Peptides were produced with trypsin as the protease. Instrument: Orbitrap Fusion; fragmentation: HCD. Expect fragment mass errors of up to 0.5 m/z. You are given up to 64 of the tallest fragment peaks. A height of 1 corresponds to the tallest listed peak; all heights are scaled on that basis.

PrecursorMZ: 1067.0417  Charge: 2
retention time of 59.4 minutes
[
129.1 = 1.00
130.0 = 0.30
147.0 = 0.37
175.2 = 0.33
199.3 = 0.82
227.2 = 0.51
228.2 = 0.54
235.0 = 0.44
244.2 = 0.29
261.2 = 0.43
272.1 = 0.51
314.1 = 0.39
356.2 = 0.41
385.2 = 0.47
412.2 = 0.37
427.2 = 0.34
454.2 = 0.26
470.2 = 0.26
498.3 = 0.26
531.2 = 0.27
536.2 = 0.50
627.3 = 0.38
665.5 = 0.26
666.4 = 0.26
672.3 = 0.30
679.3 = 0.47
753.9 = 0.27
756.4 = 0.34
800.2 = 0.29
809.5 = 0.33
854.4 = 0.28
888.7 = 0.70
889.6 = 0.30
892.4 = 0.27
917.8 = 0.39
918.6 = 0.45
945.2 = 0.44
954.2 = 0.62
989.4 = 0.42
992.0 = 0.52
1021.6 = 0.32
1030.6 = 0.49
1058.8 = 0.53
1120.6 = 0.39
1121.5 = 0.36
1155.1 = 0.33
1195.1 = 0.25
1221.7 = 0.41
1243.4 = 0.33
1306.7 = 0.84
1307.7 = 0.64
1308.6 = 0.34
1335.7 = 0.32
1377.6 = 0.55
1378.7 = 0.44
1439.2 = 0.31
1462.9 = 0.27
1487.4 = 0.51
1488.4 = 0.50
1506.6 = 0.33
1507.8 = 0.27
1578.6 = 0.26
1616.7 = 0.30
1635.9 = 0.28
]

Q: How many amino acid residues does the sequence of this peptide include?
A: A total of 19 residues.

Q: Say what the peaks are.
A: 129.1 [y1-H2O]; 147.0 [y1]; 199.3 [a2]; 227.2 [b2]; 244.2 [y2-NH3]; 261.2 [y2]; 356.2 [b3]; 427.2 [b4]; 470.2 [a5]; 498.3 [b5]; 536.2 [y4]; 627.3 [b6]; 665.5 [y5]; 753.9 [y13++]; 756.4 [b7]; 809.5 [b8-H2O or y14-H2O++]; 854.4 [y15++ or b16-H2O++]; 892.4 [y7]; 954.2 [y17++]; 1021.6 [y8]; 1120.6 [y9]; 1306.7 [y11]; 1307.7 [y11 isotope]; 1377.6 [y12]; 1378.7 [y12 isotope]; 1506.6 [y13]; 1507.8 [y13 isotope]; 1635.9 [y14]

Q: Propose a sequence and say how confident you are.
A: LLEAAEEAGEVENIEKFNK, probability 99%